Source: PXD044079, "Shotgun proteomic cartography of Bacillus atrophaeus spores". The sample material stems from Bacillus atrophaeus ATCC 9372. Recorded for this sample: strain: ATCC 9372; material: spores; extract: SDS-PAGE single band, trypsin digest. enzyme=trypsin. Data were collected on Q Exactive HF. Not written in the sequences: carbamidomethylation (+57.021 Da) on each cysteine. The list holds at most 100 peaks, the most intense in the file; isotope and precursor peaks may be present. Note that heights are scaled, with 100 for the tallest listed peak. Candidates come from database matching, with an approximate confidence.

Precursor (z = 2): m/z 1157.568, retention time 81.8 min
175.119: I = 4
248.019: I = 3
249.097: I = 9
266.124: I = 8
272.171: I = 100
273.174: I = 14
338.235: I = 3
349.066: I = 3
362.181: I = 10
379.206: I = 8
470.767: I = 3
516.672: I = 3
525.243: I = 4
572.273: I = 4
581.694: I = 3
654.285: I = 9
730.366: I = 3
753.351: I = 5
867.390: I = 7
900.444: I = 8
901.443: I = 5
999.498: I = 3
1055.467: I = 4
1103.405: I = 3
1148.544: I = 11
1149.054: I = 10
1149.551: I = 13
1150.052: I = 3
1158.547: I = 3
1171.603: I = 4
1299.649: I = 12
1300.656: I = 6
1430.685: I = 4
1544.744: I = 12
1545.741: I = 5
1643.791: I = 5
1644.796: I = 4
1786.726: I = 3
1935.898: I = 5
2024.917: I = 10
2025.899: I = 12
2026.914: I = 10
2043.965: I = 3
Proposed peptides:
1. QHLYEVNMGATAVGTGLNADPR	very high, 99%
Monoisotopic mass: 2313.1172 Da; Matched intensity: 85%; Cleavages seen: 12 of 21; Species: Bacillus atrophaeus; Measured neutral mass: 2313.121 Da
Peaks accounted for:
m/z 175.119: y1
m/z 249.097: b2-17
m/z 266.124: b2
m/z 272.171: y2
m/z 273.174: y2+i
m/z 362.181: b3-17
m/z 379.206: b3
m/z 525.243: b4-17
m/z 572.273: y5
m/z 654.285: b5-17
m/z 753.351: b6-17
m/z 867.390: b7-17
m/z 900.444: y9
m/z 901.443: y9+i
m/z 999.498: y10
m/z 1055.467: b9-17
m/z 1148.544: prec-18^2
m/z 1149.054: prec-18^2+i
m/z 1149.551: prec-18^2+2i
m/z 1150.052: prec-18^2+3i
m/z 1171.603: y12
m/z 1299.649: y14
m/z 1300.656: y14+i
m/z 1430.685: y15
m/z 1544.744: y16
m/z 1545.741: y16+i
m/z 1643.791: y17
m/z 1644.796: y17+i
m/z 1935.898: y19
m/z 2024.917: b20-18